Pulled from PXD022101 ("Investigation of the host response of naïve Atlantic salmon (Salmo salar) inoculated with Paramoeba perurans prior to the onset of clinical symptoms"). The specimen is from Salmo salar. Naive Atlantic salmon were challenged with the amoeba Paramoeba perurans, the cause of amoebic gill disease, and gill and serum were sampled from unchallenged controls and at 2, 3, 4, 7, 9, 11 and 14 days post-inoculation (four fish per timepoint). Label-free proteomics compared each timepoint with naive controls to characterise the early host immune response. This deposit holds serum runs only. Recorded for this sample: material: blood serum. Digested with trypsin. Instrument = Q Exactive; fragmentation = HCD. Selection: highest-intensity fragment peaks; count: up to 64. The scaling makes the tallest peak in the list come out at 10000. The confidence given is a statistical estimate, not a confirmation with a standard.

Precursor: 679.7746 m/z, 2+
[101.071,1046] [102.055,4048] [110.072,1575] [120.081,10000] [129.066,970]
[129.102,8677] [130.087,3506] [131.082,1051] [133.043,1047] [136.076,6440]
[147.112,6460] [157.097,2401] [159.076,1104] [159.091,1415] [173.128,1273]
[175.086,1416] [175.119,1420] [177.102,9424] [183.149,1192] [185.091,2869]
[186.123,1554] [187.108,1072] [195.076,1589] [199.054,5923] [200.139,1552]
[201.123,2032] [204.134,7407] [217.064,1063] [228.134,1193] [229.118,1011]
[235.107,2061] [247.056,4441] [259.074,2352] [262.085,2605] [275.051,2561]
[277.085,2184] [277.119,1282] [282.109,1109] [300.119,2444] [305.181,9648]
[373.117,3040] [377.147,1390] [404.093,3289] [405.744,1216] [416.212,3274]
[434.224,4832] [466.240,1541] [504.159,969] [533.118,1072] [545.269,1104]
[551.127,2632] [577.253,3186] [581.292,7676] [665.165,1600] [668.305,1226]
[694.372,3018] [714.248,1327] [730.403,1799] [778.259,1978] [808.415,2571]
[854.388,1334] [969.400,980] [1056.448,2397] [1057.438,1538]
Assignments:
147.112: y1
204.134: y2
305.181: y3
434.224: y4
581.292: y5
694.372: y6
808.415: y7
275.051: b2
404.093: b3
551.127: b4
665.165: b5
778.259: b6
129.102: y1-H2O
130.087: y1-NH3
186.123: y2-H2O
187.108: y2-NH3
416.212: y4-H2O
533.118: b4-H2O
247.056: a2
131.082: int(TG-CO)
159.076: int(TG)
200.139: int(NL-CO)
228.134: int(NL)
259.074: int(EM[+15.9949]-H2O)
262.085: int(M[+15.9949]N)
277.085: int(EM[+15.9949])
277.119: int(FE)
102.055: imm(E)
120.081: imm(F)
Interpretation: C[+39.9949]MEM[+15.9949]NLFETGK
Certainty: medium, 75%
Competing matches: something else, very low, 25%